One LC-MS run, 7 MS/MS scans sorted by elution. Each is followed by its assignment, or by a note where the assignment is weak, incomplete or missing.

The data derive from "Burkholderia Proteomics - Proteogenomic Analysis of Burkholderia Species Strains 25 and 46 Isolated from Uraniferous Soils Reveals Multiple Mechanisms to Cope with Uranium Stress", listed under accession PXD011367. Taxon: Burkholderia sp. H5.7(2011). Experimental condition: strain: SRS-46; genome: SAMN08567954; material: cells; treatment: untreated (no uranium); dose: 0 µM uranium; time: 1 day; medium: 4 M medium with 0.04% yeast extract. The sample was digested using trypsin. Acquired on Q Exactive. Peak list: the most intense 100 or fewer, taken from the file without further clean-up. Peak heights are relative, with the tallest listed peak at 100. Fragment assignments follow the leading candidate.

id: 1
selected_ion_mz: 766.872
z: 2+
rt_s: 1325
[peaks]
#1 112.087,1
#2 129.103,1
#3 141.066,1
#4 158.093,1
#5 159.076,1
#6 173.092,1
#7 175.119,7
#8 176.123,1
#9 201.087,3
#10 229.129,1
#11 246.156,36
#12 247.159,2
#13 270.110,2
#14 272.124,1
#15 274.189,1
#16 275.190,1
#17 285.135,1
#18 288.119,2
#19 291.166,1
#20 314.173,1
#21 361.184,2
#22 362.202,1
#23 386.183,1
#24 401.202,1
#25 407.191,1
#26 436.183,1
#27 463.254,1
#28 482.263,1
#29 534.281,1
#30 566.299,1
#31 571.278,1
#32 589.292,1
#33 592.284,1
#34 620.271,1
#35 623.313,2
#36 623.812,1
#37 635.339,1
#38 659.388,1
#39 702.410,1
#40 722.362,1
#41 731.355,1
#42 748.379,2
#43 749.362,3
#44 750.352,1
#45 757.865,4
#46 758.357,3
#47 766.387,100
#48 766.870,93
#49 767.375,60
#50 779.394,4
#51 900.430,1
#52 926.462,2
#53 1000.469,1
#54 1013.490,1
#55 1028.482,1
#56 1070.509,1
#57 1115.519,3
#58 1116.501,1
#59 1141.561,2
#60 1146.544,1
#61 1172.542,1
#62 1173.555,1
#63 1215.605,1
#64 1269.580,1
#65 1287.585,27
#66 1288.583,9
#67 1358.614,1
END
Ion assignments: 175.119 y1, 246.156 y2, 361.184 y3, 589.292 y5, 623.313 y10++, 731.355 y12++, 159.076 b2, 288.119 b3, 401.202 b4, 1172.542 b10, 1287.585 b11, 1358.614 b12, 158.093 y1-NH3, 229.129 y2-NH3, 571.278 y5-H2O, 900.430 y7-NH3, 1028.482 y8-NH3, 1115.519 y9-NH3, 141.066 b2-H2O, 270.110 b3-H2O, 1269.580 b11-H2O, 757.865 parent-H2O++, 758.357 parent-NH3++, 766.870 parent++, 112.087 imm R-NH3, 176.123 y1 13C, 247.159 y2 13C, 623.812 y10++ 13C, 767.375 parent++ 13C, 1173.555 b10 13C, 1288.583 b11 13C
Leading candidate: ASEISQD[Carbamidomethyl]RVEDAR (70%)
Neutral mass: 1531.729 Da

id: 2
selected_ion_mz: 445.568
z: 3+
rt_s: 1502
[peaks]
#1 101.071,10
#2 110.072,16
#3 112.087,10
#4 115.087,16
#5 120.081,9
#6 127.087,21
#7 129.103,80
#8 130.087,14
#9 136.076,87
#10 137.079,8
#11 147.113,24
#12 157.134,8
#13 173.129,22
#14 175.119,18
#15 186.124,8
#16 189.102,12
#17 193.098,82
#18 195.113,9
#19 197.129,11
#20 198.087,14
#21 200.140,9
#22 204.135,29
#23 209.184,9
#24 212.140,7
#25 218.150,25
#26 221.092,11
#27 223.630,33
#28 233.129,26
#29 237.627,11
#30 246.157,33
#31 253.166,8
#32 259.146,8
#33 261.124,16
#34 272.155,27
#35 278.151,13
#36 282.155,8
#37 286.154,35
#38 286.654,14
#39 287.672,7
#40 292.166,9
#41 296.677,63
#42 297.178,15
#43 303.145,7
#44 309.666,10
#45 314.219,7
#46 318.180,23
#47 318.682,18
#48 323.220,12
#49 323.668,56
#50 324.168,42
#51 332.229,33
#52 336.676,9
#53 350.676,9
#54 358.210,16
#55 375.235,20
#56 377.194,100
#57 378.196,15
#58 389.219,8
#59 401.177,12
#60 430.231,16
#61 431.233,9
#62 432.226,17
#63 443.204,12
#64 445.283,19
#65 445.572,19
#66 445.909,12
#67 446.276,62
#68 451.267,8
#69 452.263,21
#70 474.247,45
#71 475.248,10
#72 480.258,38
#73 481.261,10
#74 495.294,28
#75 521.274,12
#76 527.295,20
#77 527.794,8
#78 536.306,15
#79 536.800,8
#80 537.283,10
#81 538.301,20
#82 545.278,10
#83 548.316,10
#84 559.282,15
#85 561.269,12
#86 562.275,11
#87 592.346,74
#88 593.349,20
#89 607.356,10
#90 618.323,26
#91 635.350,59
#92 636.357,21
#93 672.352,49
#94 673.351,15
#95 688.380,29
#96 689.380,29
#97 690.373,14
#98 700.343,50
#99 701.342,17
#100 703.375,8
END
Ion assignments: 147.113 y1, 204.135 y2, 375.235 y3, 538.301 y4, 635.350 y5, 318.180 y5++, 221.092 b2, 377.194 b3, 189.102 b3++, 474.247 b4, 237.627 b4++, 286.154 b5++, 700.343 b6, 350.676 b6++, 129.103 y1-H2O, 130.087 y1-NH3, 186.124 y2-H2O, 358.210 y3-NH3, 521.274 y4-NH3, 618.323 y5-NH3, 309.666 y5-NH3++, 193.098 a2, 672.352 a6, 432.226 internal-PYK[Carbamyl], 480.258 internal-RPPE, 561.269 internal-EPYK[Carbamyl], 112.087 imm R-NH3, 136.076 imm Y, 137.079 imm Y 13C, 286.654 b5++ 13C, 318.682 y5++ 13C, 378.196 b3 13C, 475.248 b4 13C, 481.261 internal-RPPE 13C, 636.357 y5 13C, 673.351 a6 13C, 701.342 b6 13C
Leading candidate: GYRPPEPYK[Carbamyl]GK (90%)
Elemental formula: C61H91N17O17
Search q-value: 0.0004
Neutral mass: 1333.682 Da
Order not shown by the fragments: G1-Y2

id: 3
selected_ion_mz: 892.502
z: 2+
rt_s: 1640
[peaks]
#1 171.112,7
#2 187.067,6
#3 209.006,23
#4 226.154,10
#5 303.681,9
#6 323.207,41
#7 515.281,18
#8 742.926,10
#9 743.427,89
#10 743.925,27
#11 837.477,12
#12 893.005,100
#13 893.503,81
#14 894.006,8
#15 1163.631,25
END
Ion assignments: no assignments
Leading candidate: unidentified
Neutral mass: 1782.989 Da

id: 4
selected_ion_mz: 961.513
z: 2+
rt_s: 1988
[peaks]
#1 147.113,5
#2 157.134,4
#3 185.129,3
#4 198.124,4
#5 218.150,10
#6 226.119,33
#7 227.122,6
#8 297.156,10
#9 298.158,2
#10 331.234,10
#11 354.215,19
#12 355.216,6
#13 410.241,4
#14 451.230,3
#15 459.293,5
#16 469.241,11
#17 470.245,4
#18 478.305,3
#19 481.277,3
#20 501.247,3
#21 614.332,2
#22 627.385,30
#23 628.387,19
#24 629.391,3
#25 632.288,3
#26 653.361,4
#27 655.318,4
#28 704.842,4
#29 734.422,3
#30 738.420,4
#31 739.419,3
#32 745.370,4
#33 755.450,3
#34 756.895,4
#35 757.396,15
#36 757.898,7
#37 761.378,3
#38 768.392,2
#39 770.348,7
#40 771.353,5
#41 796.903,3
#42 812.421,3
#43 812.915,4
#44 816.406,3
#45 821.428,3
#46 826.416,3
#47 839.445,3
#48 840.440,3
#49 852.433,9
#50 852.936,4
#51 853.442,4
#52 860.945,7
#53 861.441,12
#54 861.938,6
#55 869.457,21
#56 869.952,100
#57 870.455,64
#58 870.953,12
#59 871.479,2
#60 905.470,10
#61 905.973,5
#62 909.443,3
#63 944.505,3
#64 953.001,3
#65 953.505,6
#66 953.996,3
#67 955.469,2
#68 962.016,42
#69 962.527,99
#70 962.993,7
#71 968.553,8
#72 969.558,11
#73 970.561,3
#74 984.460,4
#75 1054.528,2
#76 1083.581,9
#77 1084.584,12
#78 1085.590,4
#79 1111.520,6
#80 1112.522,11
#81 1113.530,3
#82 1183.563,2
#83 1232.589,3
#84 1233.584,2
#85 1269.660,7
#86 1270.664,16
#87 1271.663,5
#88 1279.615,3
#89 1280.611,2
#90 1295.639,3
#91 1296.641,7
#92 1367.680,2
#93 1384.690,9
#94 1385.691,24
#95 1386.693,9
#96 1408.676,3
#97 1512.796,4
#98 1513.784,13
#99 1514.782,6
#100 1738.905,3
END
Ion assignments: 147.113 y1, 218.150 y2, 331.234 y3, 459.293 y4, 627.385 y6, 1083.581 y10, 1269.660 y11, 1384.690 y12, 1512.796 y13, 756.895 y13++, 869.457 y15++, 185.129 b2, 410.241 b4, 653.361 b6, 839.445 b7, 1295.639 b11, 738.420 y7-NH3, 860.945 y15-NH3++, 821.428 b7-H2O, 157.134 a2, 953.001 parent-NH3++, 297.156 internal-APQ, 354.215 internal-PQK, 469.241 internal-PQKD, 481.277 internal-PAQLA, 655.318 internal-PQKDW, 298.158 internal-APQ 13C, 355.216 internal-PQK 13C, 470.245 internal-PQKD 13C, 628.387 y6 13C, 629.391 y6 13C2, 739.419 y7-NH3 13C, 861.441 y15-NH3++ 13C, 861.938 y15-NH3++ 13C2, 953.505 parent-NH3++ 13C
Leading candidate: LAPQKDWE[Methyl]ANQPAQLAK (85%)
Elemental formula: C86H136N24O26
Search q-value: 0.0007
Protein match: Catalase-peroxidase (katG, A0AA40UYB2)
Neutral mass: 1921.011 Da
Order not shown by the fragments: L1-A2, P3-Q4, E8-Q11, P12-A13

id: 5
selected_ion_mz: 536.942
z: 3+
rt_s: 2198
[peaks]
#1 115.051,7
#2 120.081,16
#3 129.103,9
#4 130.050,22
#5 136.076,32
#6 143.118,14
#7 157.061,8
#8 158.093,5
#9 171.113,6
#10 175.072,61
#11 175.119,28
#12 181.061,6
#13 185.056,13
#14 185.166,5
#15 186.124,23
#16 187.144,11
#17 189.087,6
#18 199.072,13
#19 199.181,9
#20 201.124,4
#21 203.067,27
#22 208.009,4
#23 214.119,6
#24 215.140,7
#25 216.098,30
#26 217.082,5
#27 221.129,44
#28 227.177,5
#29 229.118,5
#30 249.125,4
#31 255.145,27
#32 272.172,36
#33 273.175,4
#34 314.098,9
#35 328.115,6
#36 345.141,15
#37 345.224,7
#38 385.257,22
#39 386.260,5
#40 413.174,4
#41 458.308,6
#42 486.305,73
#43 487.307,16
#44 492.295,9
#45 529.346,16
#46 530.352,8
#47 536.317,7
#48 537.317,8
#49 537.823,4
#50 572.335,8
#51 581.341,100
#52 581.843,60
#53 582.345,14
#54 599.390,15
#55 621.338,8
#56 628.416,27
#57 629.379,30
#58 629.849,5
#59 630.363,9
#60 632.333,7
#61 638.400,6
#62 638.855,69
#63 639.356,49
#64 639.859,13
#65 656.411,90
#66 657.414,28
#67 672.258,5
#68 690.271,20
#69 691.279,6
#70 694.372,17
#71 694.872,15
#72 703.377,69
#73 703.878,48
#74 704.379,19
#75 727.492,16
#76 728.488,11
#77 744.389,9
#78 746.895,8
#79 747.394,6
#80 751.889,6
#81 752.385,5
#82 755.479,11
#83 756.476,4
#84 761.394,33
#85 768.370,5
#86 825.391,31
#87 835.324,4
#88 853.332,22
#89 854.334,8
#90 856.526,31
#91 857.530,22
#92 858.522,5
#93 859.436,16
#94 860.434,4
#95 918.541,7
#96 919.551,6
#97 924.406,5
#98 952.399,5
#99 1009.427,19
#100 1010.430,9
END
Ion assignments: 175.119 y1, 272.172 y2, 385.257 y3, 486.305 y4, 599.390 y5, 656.411 y6, 755.479 y7, 918.541 y8, 581.341 y10++, 638.855 y11++, 703.377 y12++, 746.895 y13++, 203.067 b2, 690.271 b6, 853.332 b7, 952.399 b8, 1009.427 b9, 158.093 y1-NH3, 255.145 y2-NH3, 638.400 y6-H2O, 572.335 y10-H2O++, 629.849 y11-H2O++, 694.372 y12-H2O++, 185.056 b2-H2O, 314.098 b3-H2O, 672.258 b6-H2O, 835.324 b7-H2O, 175.072 a2, 924.406 a8, 143.118 internal-GL-CO, 171.113 internal-GL, 187.144 internal-LT-CO, 189.087 internal-SE-CO, 199.072 internal-SE-H2O, 215.140 internal-LT, 217.082 internal-SE, 136.076 imm Y, 273.175 y2 13C, 386.260 y3 13C, 487.307 y4 13C, 581.843 y10++ 13C, 582.345 y10++ 13C2, 639.356 y11++ 13C, 639.859 y11++ 13C2, 657.414 y6 13C, 691.279 b6 13C, 694.872 y12-H2O++ 13C, 703.878 y12++ 13C, 704.379 y12++ 13C2, 747.394 y13++ 13C, 756.476 y7 13C, 854.334 b7 13C, 919.551 y8 13C, 1010.430 b9 13C
Leading candidate: DSEDSRYVGLTLPR with an M+1 precursor (99%)
Elemental formula: C68H110N20O25
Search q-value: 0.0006
Neutral mass: 1607.804 Da (M+1 peak)
Order not shown by the fragments: S5-R6

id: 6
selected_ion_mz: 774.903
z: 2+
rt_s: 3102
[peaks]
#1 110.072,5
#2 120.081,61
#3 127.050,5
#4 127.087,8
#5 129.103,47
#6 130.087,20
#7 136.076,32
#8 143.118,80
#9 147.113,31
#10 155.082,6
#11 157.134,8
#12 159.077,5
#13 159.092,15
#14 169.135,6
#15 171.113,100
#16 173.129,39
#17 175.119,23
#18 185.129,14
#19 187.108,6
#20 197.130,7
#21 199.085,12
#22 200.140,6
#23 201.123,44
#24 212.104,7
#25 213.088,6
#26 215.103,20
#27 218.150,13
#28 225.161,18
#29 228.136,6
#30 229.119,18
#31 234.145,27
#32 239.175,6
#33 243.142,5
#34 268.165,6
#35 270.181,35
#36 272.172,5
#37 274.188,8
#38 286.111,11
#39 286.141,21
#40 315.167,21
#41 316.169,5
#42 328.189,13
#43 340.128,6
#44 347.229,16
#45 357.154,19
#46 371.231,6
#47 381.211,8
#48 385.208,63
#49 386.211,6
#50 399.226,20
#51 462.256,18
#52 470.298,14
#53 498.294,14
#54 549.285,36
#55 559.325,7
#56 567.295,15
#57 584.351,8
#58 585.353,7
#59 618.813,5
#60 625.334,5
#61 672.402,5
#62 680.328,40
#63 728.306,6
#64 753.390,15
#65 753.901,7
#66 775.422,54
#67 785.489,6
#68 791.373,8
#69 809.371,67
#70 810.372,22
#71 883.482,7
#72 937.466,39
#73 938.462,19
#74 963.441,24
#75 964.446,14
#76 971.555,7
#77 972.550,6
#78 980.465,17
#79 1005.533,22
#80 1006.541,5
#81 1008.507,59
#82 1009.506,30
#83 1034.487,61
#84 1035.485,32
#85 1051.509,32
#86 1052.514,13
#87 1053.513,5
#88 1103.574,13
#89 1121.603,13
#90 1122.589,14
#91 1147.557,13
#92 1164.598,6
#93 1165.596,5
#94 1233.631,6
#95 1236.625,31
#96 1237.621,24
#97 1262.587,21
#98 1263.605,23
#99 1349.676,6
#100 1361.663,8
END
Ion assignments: 147.113 y1, 234.145 y2, 347.229 y3, 462.256 y4, 549.285 y5, 680.328 y6, 809.371 y7, 980.465 y8, 1051.509 y9, 1164.598 y10, 171.113 b2, 270.181 b3, 385.208 b4, 498.294 b5, 129.103 y1-H2O, 130.087 y1-NH3, 963.441 y8-NH3, 1034.487 y9-NH3, 1147.557 y10-NH3, 1262.587 y11-NH3, 1361.663 y12-NH3, 143.118 a2, 470.298 a5, 157.134 internal-IA-CO, 173.129 internal-LS-CO, 185.129 internal-IA, 187.108 internal-VD-CO, 201.123 internal-LS, 215.103 internal-VD, 229.119 internal-DI, 328.189 internal-LVD, 399.226 internal-VDIA, 386.211 b4 13C, 810.372 y7 13C, 964.446 y8-NH3 13C, 1035.485 y9-NH3 13C, 1052.514 y9 13C, 1053.513 y9 13C2, 1165.596 y10 13C
Leading candidate: GLVDIAK[Carbamyl]EMSDLSK (90%)
Elemental formula: C65H113N17O24S
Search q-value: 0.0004
Neutral mass: 1547.791 Da
Order not shown by the fragments: G1-L2

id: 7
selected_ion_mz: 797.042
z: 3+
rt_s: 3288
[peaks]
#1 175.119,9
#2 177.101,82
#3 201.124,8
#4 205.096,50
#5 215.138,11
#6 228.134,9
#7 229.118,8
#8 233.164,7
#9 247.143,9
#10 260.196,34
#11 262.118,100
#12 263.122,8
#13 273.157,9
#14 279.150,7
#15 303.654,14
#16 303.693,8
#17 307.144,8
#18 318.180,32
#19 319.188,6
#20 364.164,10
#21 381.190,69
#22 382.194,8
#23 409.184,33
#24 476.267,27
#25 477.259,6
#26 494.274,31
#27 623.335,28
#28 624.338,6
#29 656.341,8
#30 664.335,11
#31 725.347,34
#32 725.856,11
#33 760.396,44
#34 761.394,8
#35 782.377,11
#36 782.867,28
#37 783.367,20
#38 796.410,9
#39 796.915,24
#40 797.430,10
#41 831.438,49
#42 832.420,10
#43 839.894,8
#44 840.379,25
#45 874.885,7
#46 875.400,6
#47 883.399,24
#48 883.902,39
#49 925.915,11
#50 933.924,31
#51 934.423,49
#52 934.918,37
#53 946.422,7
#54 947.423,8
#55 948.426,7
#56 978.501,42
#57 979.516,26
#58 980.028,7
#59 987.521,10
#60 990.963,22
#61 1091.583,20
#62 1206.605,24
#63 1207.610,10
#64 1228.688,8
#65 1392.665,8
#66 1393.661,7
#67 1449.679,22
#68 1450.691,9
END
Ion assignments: 260.196 y2, 476.267 y4, 623.335 y5, 760.396 y6, 831.438 y7, 978.501 y8, 1091.583 y9, 1206.605 y10, 1392.665 y12, 1449.679 y13, 725.347 y13++, 782.867 y14++, 840.379 y15++, 934.423 y17++, 990.963 y18++, 205.096 b2, 262.118 b3, 409.184 b4, 883.902 b17++, 303.654 y5-NH3++, 875.400 y16-NH3++, 925.915 y17-NH3++, 874.885 b17-H2O++, 177.101 a2, 381.190 a4, 201.124 internal-DL-CO, 215.138 internal-IT, 229.118 internal-DL, 318.180 internal-GFI, 263.122 b3 13C, 382.194 a4 13C, 624.338 y5 13C, 761.394 y6 13C, 783.367 y14++ 13C, 934.918 y17++ 13C, 1207.610 y10 13C, 1393.661 y12 13C, 1450.691 y13 13C
Leading candidate: GFGFITSDN[Deamidated]GGEDLFAHFSEIK (98%)
Elemental formula: C109H153N25O36
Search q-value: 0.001
Neutral mass: 2388.104 Da
Order not shown by the fragments: G1-F2, T6-S7, G11-E12, S19-E20, I21-K22